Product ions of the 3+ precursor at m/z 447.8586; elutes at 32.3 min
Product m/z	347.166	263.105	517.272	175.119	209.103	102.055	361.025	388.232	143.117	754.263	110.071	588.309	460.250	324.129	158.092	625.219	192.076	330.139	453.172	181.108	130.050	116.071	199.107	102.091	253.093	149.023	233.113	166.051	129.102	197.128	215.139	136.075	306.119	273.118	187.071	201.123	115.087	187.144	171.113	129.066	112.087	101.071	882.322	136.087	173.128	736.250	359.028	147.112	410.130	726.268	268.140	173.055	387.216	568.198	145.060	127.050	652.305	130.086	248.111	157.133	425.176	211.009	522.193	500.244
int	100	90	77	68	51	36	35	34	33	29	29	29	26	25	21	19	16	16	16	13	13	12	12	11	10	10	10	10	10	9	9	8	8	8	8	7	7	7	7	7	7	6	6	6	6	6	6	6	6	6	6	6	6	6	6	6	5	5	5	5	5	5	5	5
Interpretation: AHDEN[Deamidated]GEAGIGDR
P(correct): 0.99
Elemental formula: C52H80N18O24
Calculated mass: 1340.5593 Da
Precursor error: -4.0 ppm
Bonds covered: 10 of 12
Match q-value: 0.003
Protein match: Small ribosomal subunit protein uS17 (rpsQ, A0QSE0)
Residues: 61-73
Order not fixed by the main ion series: A1-H2, G11-D12
Peak assignments:
347.166,y3
517.272,y5
175.119,y1
209.103,b2
102.055,Imm-E
143.117,int GI-28
754.263,b7
110.071,Imm-H
588.309,y6
460.250,y4
324.129,b3
158.092,y1-17
625.219,b6
330.139,y3-17
453.172,b4
181.108,a2
253.093,int HD
306.119,b3-18
273.118,y2-17
187.071,int GE
171.113,int GI
129.066,int AG
112.087,Imm-R-17
101.071,int AG-28
882.322,b9
736.250,b7-18
726.268,a7
173.055,int N[Deamidated]G
568.198,b5
145.060,int N[Deamidated]G-28
425.176,a4
500.244,y5-17

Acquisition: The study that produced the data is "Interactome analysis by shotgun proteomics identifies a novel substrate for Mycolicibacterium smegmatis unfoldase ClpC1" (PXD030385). Taxonomy: Mycolicibacterium smegmatis MC2 155. Interactome of the ClpC1 unfoldase in Mycolicibacterium smegmatis was profiled by co-immunoprecipitation of FLAG-tagged ClpC1 constructs and LC-MS/MS. Constructs were wild type, a Walker B trap mutant, the N-terminal domain only and the core without the N-terminal domain, with an empty-vector control, in biological triplicates. Protease used: trypsin. The experiment used Q Exactive as its mass spectrometer.